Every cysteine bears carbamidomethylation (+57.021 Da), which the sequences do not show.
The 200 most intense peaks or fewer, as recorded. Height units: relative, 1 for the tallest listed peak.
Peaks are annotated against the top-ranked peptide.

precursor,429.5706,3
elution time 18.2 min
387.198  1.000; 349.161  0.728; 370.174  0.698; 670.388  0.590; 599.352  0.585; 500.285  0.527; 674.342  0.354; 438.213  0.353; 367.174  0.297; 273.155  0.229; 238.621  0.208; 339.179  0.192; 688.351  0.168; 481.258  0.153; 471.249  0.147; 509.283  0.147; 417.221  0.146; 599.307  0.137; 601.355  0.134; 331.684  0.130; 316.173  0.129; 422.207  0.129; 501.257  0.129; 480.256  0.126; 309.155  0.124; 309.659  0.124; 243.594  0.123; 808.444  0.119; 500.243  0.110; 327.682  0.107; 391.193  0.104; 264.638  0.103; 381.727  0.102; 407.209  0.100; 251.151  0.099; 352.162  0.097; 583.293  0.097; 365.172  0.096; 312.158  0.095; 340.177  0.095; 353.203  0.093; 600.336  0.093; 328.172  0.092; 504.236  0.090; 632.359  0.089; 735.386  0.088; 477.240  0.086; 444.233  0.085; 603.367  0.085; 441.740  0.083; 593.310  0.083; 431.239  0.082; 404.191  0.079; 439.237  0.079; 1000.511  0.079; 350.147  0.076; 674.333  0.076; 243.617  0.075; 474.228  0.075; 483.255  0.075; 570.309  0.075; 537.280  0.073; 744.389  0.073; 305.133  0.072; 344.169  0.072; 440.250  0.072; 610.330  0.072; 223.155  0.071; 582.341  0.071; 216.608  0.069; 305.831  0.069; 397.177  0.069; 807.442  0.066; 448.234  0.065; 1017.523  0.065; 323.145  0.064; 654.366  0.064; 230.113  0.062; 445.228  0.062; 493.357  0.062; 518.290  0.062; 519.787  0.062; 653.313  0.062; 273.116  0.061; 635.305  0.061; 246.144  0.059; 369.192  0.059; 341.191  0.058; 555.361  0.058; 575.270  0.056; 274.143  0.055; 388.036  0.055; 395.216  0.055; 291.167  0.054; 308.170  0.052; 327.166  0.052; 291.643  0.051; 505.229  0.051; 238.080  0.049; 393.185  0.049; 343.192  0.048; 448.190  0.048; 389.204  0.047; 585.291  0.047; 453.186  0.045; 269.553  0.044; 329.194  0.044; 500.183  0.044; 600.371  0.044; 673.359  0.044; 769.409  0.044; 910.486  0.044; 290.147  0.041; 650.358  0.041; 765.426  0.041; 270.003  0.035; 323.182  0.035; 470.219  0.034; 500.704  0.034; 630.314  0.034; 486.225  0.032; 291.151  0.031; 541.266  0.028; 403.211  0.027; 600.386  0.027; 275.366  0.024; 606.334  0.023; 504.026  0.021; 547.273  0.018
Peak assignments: 290.147: y2, 387.198: y3, 500.285: y4, 599.352: y5, 670.388: y6, 807.442: y7, 251.151: b2, 308.170: b3, 480.256: b5, 309.155: b6^2, 688.351: b7, 273.116: y2-NH3, 369.192: y3-H2O, 370.174: y3-NH3, 483.255: y4-NH3, 395.216: y7-H2O^2, 481.258: y9-H2O^2, 599.307: b6-H2O, 769.409: b8-H2O, 223.155: a2, 230.113: int GAT, 367.174: int HGAT
Putative peptide: LHGATHAVIPDR (0.99)
Elemental formula: C56H91N19O16
Calculated mass: 1285.6891 Da
Precursor error: +0.7 ppm
Explained intensity: 35%
Order not fixed by the main ion series: L1-H2, A4-T5, D11-R12

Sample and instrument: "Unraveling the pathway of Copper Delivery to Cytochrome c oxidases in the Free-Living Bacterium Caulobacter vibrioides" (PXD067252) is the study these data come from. Organism(s): Caulobacter vibrioides NA1000. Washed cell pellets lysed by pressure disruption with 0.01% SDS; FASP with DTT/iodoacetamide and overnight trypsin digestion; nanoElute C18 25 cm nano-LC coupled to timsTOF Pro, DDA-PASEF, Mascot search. Conditions of this sample: strain: NA1000; material: whole cells. Protease: trypsin. Instrument = timsTOF Pro.